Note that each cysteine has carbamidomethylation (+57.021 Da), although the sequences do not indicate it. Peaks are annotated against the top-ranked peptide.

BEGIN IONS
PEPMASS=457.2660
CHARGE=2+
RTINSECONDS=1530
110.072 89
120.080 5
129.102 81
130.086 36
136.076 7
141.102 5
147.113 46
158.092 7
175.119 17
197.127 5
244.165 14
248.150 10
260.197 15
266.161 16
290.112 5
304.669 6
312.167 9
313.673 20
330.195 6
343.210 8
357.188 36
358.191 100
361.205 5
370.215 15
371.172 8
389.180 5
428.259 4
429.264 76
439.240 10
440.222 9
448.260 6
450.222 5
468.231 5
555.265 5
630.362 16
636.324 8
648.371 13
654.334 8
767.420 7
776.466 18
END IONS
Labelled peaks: 147.11 -> y1 +K | 260.20 -> y2 +L | 648.37 -> y5 +W(+15.99)SV | 776.47 -> y6 +K | 266.16 -> b2 +HK | 468.23 -> b3 +W(+15.99) | 555.27 -> b4 +S | 654.33 -> b5 +V | 767.42 -> b6 +L | 129.10 -> y1-18 | 130.09 -> y1-17 | 630.36 -> y5-18 | 248.15 -> b2-18 | 450.22 -> b3-18 | 636.32 -> b5-18 | 448.26 -> precursor-18^2+ | 290.11 -> int W(+15.99)S | 371.17 -> int W(+15.99)SV-18 | 389.18 -> int W(+15.99)SV | 110.07 -> H immonium
Possible sequences:
- HKW(+15.99)SVLK (90%)
PTMs: oxidation on W3
Chemical formula: C43H68N12O10
Error: -0.8 ppm
Share of listed intensity explained: 52%
Bond coverage: 6 of 6
Protein match: Cytochrome c1, heme protein, mitochondrial (Cyc1, Q9D0M3)
Order taken from the database: none

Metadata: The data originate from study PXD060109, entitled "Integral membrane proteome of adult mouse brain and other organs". Sample species: Mus musculus. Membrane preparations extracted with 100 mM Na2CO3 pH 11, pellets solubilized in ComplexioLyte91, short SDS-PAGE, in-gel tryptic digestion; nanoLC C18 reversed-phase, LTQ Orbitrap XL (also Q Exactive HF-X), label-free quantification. Experimental condition: genotype: wild type; material: kidney; extract: integral membrane fraction (carbonate-extracted); time: adult. Protease: trypsin.